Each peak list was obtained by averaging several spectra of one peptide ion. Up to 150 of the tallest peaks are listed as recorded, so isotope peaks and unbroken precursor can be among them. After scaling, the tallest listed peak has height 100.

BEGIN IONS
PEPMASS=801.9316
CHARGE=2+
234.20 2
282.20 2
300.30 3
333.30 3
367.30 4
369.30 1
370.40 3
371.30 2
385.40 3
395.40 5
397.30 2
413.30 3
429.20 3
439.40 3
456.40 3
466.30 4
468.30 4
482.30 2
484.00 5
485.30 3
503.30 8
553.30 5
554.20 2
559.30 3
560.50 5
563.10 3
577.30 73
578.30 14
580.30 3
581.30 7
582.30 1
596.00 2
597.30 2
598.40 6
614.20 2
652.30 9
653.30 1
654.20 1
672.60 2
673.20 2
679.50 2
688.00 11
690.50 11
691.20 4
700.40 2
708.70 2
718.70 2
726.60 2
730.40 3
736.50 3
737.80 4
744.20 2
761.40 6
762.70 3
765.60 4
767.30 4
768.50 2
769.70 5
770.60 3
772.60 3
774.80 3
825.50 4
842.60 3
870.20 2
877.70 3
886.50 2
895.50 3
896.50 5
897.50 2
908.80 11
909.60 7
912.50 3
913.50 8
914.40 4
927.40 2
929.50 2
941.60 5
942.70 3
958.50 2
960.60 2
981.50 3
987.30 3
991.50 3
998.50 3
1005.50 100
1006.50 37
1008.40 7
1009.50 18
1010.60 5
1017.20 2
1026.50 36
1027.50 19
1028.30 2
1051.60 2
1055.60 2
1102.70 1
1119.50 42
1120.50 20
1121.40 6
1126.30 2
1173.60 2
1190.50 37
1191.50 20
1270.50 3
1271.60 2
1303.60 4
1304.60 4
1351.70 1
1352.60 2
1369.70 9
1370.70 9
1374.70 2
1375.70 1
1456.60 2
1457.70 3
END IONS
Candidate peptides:
1) EVAIANPM[+15.9949]ALPFVSK (confidence 99%)
Modified residues: oxidation on M8
Chemical formula: C73H119N17O21S
Calculated monoisotopic mass: 1601.8487 Da
Share of listed intensity explained: 75%
From protein: Quinoprotein glucose dehydrogenase (gcd, P15877)
Protein positions: 602-616
Protein's organism: Escherichia coli
Order taken from the database: E1-V2, P11-F12, S14-K15
Fragment annotation: y2 = 234.20; b3-H2O = 282.20; b3 = 300.30; y3 = 333.30; b4 = 413.30; a5 = 456.40; b5-H2O = 466.30; y9++ = 503.30; y5-H2O = 559.30; y5 = 577.30; y5 13C = 578.30; b6-H2O = 580.30; b6-NH3 = 581.30; b6-NH3 13C = 582.30; b6 = 598.40; y12++ = 652.30; y13++ = 688.00; y6 = 690.50; y7 = 761.40; b8-NH3 = 825.50; b9-H2O = 895.50; b9-NH3 = 896.50; b9-NH3 13C = 897.50; y8 = 908.80; b9 = 913.50; b9 13C = 914.40; y9 = 1005.50; y9 13C = 1006.50; b10-H2O = 1008.40; b10-NH3 = 1009.50; b10-NH3 13C = 1010.60; b10 = 1026.50; b10 13C = 1027.50; y10 = 1119.50; y10 13C = 1120.50; y11 = 1190.50; y11 13C = 1191.50; b12 = 1270.50; b12 13C = 1271.60; y12 = 1303.60; y12 13C = 1304.60; b13-NH3 = 1352.60; b13 = 1369.70; b13 13C = 1370.70

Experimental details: Sample organism: Escherichia coli. Fragmented by CID. Fragments were measured at unit resolution, so match them within 0.5 m/z.